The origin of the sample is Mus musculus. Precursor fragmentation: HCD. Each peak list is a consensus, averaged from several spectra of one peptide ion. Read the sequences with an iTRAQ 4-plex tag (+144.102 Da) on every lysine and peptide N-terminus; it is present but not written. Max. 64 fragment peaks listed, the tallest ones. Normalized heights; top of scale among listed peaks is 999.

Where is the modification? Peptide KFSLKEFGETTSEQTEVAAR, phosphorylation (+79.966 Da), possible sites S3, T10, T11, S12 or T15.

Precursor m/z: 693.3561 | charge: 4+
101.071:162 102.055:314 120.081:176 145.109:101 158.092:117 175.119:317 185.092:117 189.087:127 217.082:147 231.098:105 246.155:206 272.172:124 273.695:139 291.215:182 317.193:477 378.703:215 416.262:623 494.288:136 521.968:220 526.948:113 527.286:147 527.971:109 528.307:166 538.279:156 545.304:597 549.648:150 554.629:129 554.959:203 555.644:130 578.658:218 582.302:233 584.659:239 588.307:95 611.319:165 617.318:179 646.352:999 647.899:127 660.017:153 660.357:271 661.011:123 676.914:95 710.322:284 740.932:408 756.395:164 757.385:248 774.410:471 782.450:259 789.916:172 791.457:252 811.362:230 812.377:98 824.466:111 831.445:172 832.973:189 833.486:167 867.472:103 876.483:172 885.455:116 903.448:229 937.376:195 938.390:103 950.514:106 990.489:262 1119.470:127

Ion evidence (b9³⁺ at 526.948 and b9²⁺ at 789.916) fits S3, not T10. b9³⁺ at 526.948 and b9²⁺ at 789.916 will fit S3 but will not fit T11. Ion(s) b9³⁺ at 526.948 and b9²⁺ at 789.916: match for S3, no match for S12. The modified site is S3, giving KFS[Phospho]LKEFGETTSEQTEVAAR.

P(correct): 98%
Annotated peaks:
imm. Q: 101.071
imm. E: 102.055
imm. F: 120.081
whole tag: 145.109
y1-NH3: 158.092
y1: 175.119
TS internal: 189.087
SE internal: 217.082
ET internal: 231.098
y2: 246.155
y3: 317.193
y7-H2O²⁺: 378.703
y4: 416.262
b9³⁺: 526.948
b9³⁺ 13C: 527.286
y5: 545.304
y6: 646.352
b7-H3PO4²⁺: 647.899
b9-H3PO4²⁺: 740.932
y7-H2O: 756.395
y7-NH3: 757.385
y7: 774.410
b9²⁺: 789.916
b10-H3PO4²⁺: 791.457
b10-H2O²⁺: 831.445
y8: 903.448
y9: 990.489